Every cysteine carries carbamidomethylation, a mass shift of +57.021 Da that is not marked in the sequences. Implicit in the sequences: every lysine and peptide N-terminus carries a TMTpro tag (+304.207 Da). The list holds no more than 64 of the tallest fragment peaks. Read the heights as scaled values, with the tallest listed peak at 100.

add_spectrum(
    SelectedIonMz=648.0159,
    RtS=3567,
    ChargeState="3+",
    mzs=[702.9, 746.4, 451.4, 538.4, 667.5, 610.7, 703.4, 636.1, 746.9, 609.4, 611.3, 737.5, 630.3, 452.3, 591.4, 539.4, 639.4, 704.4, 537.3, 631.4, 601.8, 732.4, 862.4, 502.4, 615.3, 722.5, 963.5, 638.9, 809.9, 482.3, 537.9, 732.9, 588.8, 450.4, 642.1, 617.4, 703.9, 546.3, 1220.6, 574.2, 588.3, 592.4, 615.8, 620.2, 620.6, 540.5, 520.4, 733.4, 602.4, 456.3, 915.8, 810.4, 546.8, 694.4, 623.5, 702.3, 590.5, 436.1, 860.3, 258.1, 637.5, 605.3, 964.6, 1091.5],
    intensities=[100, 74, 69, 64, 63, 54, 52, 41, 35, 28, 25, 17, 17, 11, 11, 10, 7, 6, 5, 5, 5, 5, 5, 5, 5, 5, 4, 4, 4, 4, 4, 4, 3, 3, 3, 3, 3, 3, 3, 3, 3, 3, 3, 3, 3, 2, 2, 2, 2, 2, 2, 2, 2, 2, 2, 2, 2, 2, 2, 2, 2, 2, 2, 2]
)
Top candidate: GGGEQETQELASK
ID confidence: 99%
Other candidates: none in contention
Modified residues: only the fixed ones
Molecular formula: C69[13C]14H138N18[15N]4O30
Intensity explained: 64%
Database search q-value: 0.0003
Protein's organism: Homo sapiens
Peak annotations: y1 = 451.4, y2 = 538.4, y3 = 609.4, y4 = 722.5, b6 = 862.4, b7 = 963.5, b8 = 1091.5, b8++ = 546.3, b9 = 1220.6, b9++ = 610.7, b10++ = 667.5, b11++ = 702.9, b12++ = 746.4, y2-H2O = 520.4, y3-H2O = 591.4, b12-H2O++ = 737.5, y1 iso1 = 452.3, y2 iso1 = 539.4, b7 iso1 = 964.6

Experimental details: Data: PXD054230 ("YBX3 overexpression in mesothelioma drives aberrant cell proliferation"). The sample derives from Homo sapiens. Recorded for this sample: material: cultured cells; extract: OOPS interface (RNA-bound proteins); mixed conditions: mesothelioma patient-derived cell lines 7T, 8T, 13T and healthy primary control cells. Enzyme: trypsin. Instrument used: Orbitrap Fusion Lumos. Fragmentation used: CID. Fragments were measured at unit resolution, so match them within 0.5 m/z.